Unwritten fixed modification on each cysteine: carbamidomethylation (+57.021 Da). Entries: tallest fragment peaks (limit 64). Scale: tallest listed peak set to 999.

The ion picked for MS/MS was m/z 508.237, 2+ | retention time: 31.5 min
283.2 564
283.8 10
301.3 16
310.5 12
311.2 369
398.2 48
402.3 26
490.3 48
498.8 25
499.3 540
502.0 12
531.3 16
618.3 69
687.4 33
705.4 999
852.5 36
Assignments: [(283.2, "a2+"), (301.3, "y3+"), (311.2, "b2+"), (398.2, "b3+"), (402.3, "y4+"), (499.3, "parent-H2O++"), (531.3, "y5+"), (618.3, "y6+"), (705.4, "y7+"), (852.5, "y8+")]
Candidates:
1. YFSSETGPK (confidence 99%)
Mods: none; Formula: C46H66N10O16; Theoretical neutral mass: 1014.4658 Da; Organism: Prymnesium parvum; Residues the ladder does not order: G7-K9

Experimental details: The analysed material came from Prymnesium parvum. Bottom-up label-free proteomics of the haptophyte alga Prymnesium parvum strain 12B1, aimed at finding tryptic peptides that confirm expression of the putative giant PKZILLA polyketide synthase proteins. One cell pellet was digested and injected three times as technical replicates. Conditions of this sample: strain: 12B1; material: lyophilized cell pellet; extract: tryptic peptides (urea/SDS lysate). Digestion protease: trypsin. Measured on Orbitrap Fusion (CID). MS2 resolution: low (0.5 m/z tolerance).